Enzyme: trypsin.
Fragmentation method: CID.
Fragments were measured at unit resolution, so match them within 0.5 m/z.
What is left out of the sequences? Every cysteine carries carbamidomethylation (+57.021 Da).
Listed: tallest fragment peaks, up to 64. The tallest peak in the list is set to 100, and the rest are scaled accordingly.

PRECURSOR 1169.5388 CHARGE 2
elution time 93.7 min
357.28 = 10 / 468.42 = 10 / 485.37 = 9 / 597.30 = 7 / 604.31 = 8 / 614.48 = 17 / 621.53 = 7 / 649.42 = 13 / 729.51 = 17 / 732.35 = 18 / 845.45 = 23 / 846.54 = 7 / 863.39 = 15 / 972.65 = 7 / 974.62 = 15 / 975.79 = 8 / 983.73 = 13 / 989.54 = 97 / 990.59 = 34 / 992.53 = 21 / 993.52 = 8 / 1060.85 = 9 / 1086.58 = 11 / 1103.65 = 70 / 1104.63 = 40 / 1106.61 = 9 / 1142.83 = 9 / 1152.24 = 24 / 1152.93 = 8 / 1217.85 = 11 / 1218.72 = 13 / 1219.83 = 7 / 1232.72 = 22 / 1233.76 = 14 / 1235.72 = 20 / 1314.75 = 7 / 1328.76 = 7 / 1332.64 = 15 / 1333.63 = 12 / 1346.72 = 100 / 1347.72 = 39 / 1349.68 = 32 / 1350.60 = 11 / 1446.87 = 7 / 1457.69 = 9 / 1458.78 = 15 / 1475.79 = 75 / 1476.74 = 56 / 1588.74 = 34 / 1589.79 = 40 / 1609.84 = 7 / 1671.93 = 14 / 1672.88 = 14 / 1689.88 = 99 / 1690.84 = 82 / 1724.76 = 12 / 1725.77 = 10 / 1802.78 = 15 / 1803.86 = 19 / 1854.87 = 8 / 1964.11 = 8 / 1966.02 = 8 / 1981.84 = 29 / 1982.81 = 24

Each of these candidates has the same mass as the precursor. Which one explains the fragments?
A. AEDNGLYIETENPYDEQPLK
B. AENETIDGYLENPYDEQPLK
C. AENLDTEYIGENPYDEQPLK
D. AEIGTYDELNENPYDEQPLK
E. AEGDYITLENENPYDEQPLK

The peptide is AEGDYITLENENPYDEQPLK (E). How many b and y ions match? 15 for A, 15 for B, 14 for C, 17 for D and 25 for E.

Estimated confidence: secure, 99%
Annotation:
ion	m/z
y3	357.28
y4-NH3	468.42
y4	485.37
y5-NH3	597.30
y5	614.48
a6	621.53
b6	649.42
y6	729.51
b7-H2O	732.35
b8-H2O	845.45
b8-H2O+i	846.54
b8	863.39
y8-NH3	972.65
b9-H2O or y16-H2O^2	974.62
y16^2	983.73
y8	989.54
y8+i	990.59
b9	992.53
b9+i	993.52
y9-NH3	1086.58
y9	1103.65
y9+i	1104.63
b10	1106.61
y10	1232.72
y10+i	1233.76
b11	1235.72
y11-H2O	1328.76
b12-NH3	1332.64
b12-NH3+i	1333.63
y11	1346.72
y11+i	1347.72
b12	1349.68
b12+i	1350.60
b13	1446.87
y12-H2O	1457.69
y12-NH3	1458.78
y12	1475.79
y12+i	1476.74
y13	1588.74
y13+i	1589.79
b14	1609.84
y14-H2O	1671.93
y14	1689.88
y14+i	1690.84
b15	1724.76
b15+i	1725.77
y16	1966.02
b17	1981.84
b17+i	1982.81